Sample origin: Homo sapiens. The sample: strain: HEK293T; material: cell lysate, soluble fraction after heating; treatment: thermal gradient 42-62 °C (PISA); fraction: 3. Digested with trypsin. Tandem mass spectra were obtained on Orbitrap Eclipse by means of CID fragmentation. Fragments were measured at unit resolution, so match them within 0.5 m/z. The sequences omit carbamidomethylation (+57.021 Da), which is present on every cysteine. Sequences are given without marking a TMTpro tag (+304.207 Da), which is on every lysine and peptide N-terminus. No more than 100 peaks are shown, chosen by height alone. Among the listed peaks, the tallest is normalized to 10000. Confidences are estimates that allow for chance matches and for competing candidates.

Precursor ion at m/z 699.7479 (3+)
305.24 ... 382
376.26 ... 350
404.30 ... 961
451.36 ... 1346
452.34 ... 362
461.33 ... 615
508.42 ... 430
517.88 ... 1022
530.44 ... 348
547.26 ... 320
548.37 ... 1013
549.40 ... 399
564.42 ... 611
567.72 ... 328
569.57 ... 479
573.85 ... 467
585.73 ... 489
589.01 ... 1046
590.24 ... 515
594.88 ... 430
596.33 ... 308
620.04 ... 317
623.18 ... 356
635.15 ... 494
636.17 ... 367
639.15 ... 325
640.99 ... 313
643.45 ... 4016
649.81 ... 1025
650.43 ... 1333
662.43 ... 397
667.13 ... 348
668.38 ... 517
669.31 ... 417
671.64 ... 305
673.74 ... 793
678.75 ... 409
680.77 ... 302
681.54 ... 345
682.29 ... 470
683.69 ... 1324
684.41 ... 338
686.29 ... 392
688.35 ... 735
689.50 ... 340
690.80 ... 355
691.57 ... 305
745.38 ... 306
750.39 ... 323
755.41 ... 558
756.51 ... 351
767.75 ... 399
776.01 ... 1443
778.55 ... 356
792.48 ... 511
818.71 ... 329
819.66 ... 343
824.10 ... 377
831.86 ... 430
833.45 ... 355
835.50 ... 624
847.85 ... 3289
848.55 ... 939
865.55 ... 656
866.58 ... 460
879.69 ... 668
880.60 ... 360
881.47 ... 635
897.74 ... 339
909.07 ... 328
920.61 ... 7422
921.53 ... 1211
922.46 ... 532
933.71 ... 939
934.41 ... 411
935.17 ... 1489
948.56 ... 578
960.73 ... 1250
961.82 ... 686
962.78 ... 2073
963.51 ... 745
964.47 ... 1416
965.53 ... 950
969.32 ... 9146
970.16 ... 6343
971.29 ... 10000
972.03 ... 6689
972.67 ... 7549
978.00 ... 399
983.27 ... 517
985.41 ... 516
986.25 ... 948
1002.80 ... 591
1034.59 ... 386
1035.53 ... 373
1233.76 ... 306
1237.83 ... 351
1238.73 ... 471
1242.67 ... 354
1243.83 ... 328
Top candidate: VGSPFELVVSGNKR, probable
Precursor mass error: -1.0 ppm | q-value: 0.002 | Protein match: CD109 antigen (CD109, Q6YHK3) | Neutral mass: 2096.222 Da | Order taken from the database: P4-F5, G11-R14
Peak assignments: a1 = 376.26 | b1 = 404.30 | b2 = 461.33 | b7²⁺ = 517.88 | b3 = 548.37 | b3 iso1 = 549.40 | y8²⁺ = 589.01 | y4 = 778.55 | b5 = 792.48 | y13²⁺ = 847.85 | y5-NH3 = 848.55 | y5 = 865.55 | y5 iso1 = 866.58 | y6 = 964.47 | y6 iso1 = 965.53 | b7 = 1034.59